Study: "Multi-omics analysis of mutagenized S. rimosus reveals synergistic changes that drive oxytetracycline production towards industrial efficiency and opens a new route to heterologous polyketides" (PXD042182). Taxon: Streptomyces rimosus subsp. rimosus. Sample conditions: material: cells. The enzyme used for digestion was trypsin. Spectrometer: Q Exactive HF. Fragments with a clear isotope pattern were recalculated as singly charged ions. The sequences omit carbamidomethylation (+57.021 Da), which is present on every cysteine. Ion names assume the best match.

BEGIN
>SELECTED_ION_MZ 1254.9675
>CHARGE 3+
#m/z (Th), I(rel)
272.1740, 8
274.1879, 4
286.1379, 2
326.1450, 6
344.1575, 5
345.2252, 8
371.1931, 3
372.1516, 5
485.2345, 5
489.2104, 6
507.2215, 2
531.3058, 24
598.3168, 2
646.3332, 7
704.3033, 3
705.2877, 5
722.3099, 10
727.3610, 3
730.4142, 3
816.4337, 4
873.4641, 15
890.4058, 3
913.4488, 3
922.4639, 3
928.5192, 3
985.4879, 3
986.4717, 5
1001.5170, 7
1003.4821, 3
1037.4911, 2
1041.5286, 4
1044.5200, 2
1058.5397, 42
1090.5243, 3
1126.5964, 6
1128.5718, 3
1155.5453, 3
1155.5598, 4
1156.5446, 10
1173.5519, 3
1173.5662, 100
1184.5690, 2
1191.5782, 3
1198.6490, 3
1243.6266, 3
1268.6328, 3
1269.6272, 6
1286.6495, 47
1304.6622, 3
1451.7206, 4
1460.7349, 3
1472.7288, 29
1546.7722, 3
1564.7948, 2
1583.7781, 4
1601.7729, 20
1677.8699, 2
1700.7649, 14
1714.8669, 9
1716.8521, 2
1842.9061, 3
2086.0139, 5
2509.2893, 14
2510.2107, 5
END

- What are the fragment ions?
  274.19 [y(2) +VR], 345.23 [y(3) +A], 531.31 [y(4) +W], 646.33 [y(5) +D], 816.43 [y(7) +GL], 873.46 [y(8) +G], 1001.52 [y(9) +Q], 1058.54 [y(10) +G], 1173.57 [y(11) +N[+0.9840]], 1286.65 [y(12) +I], 1472.73 [y(13) +W], 1601.77 [y(14) +E], 1714.87 [y(15) +L], 1842.91 [y(16) +Q], 986.47 [y(17)(2+) +E], 2086.01 [y(18) +N], 344.16 [b(3) +NQT], 507.22 [b(4) +Y], 722.31 [b(6) +NT], 890.41 [b(8) +PA], 1003.48 [b(9) +L], 1090.52 [b(10) +S], 1191.58 [b(11) +T], 1304.66 [b(12) +L], 1451.72 [b(13) +F], 1564.79 [b(14) +L], 1677.87 [b(15) +L], 1041.53 [y(10)-NH3], 1155.56 [y(11)-H2O], 1156.54 [y(11)-NH3], 1268.63 [y(12)-H2O], 1269.63 [y(12)-NH3], 1583.78 [y(14)-H2O], 913.45 [y(16)-NH3(2+)], 326.15 [b(3)-H2O], 489.21 [b(4)-H2O], 704.30 [b(6)-H2O], 705.29 [b(6)-NH3], 985.49 [b(9)-H2O], 1173.55 [b(11)-H2O], 1546.77 [b(14)-H2O], 286.14 [IN[+0.9840]G internal], 371.19 [EQL internal], 372.15 [NEQ internal], 485.23 [LNEQ internal]

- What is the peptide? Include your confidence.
  NQTYNTPALSTLFLLNEQLEWIN[+0.9840]GQGGLDWAVR
Confidence in the match: 0.99